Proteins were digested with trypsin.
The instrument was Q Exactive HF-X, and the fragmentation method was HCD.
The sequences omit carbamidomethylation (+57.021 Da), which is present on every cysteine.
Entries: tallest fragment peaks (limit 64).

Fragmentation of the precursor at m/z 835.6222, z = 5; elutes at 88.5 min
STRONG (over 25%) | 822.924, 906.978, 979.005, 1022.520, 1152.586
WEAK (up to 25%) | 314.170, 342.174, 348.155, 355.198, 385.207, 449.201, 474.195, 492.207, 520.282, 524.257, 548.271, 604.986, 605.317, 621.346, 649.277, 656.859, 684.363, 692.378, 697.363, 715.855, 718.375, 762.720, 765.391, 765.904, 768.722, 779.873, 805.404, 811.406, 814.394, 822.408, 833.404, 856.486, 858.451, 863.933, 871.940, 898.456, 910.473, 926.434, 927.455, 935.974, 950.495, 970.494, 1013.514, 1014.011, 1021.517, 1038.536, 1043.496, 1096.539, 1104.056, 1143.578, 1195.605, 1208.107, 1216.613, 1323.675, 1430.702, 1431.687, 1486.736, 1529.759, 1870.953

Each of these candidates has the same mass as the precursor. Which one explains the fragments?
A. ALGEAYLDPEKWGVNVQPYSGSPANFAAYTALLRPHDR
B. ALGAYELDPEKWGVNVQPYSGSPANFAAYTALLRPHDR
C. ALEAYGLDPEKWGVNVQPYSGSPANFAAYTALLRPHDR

C, which is ALEAYGLDPEKWGVNVQPYSGSPANFAAYTALLRPHDR. Ion matches (b and y): 28 for A, 28 for B and 31 for C.

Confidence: almost certain, 99%
Assigned peaks: b3 = 314.170, internal-NVQ = 342.174, internal-PYS = 348.155, internal-PEK = 355.198, b4 = 385.207, internal-YGLD = 449.201, internal-PYSGS = 492.207, y4 = 524.257, b5 = 548.271, y16+++ = 604.986, y16+++ isotope = 605.317, y10++ = 621.346, y11++ = 656.859, y12++ = 692.378, internal-PEKWGV = 697.363, b13++ = 715.855, b7 = 718.375, b14++ = 765.391, y13++ = 765.904, y21+++ = 768.722, a8 = 805.404, y22+++ = 811.406, b15++ = 822.408, y14++ = 822.924, b8 = 833.404, y15++ = 858.451, b16++ = 871.940, y16-NH3++ = 898.456, y16++ = 906.978, b17-NH3++ = 927.455, b17++ = 935.974, y17++ = 950.495, y18-NH3++ = 970.494, y18++ = 979.005, y19-H2O++ = 1013.514, y19-NH3++ = 1014.011, y19++ = 1022.520, y20++ = 1104.056, y21-H2O++ = 1143.578, y21++ = 1152.586, y22-NH3++ = 1208.107, y22++ = 1216.613, b13 = 1430.702, b27++ = 1431.687, b14 = 1529.759, b17 = 1870.953